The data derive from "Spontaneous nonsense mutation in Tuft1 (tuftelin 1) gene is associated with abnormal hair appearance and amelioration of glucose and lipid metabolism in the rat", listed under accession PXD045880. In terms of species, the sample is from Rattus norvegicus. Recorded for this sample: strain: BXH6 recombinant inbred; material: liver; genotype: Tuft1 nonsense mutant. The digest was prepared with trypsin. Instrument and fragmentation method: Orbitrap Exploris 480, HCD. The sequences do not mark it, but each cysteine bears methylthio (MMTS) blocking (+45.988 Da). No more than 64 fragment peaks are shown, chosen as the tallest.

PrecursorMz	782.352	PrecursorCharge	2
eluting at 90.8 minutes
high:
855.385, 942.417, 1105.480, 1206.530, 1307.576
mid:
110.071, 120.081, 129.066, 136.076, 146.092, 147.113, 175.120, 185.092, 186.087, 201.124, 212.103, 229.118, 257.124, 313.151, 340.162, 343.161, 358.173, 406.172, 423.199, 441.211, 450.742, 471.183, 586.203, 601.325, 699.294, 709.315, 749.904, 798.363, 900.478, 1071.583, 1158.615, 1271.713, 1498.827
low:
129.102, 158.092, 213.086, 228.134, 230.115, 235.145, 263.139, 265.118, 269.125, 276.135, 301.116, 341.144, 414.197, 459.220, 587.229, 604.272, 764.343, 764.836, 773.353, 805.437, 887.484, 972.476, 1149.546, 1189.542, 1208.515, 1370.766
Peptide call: AGQTTYSGVIDCFR
Confidence: near certain, 99%
Competing matches: -
Molecular formula: C66H102N18O22S2; Matched intensity: 67%; Bonds covered: 10 of 13; Source protein: Electrogenic aspartate/glutamate antiporter SLC25A12, mitochondrial (Slc25a12, F1LX07); Protein positions: 551-564; Order not shown by the fragments: A1-G2, I10-D11, C12-F13
Peak identities:
mz,ion
120.081,F immonium
129.066,b2
136.076,Y immonium
158.092,y1-NH3
175.120,y1
186.087,internal GQ
201.124,internal ID-CO
212.103,internal QT-H2O
229.118,internal ID
230.115,internal QT
257.124,b3
265.118,internal TY
340.162,b4-H2O
341.144,b4-NH3
358.173,b4
441.211,b5-H2O
459.220,b5
471.183,y3
604.272,b6-H2O
699.294,y5
709.315,b7
798.363,y6
855.385,y7
942.417,y8
1105.480,y9
1206.530,y10
1307.576,y11